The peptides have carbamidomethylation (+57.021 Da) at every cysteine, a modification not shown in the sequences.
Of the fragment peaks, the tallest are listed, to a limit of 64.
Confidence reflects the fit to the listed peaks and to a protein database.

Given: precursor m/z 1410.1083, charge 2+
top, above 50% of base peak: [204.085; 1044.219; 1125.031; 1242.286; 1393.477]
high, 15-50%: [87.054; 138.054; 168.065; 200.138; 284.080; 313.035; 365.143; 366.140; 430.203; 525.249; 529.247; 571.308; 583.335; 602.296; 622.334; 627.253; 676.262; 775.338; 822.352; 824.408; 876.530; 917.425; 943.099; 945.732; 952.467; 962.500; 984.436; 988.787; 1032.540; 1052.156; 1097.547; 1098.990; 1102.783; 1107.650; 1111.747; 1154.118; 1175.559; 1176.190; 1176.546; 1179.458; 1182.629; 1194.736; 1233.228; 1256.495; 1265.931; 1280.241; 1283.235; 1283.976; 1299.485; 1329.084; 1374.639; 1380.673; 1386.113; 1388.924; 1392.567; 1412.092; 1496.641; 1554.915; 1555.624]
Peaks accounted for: 87.054 imm N | 365.143 b3+ | 822.352 y7+ | 952.467 b8+ | 1380.673 b12+
Top candidate: YSNVVFLEVDVDDCQDVASECEVK
Est. probability: 60%

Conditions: Organism(s): Sus scrofa domesticus. Experimental condition: strain: Large White x Landrace crossbred sows; time: day 6 after onset of estrus or insemination; method: Agilent 6550 Q-TOF, reversed-phase C18, positive ESI, auto MS/MS. The protein sample was treated with trypsin for digestion. The experiment used CID for fragmentation.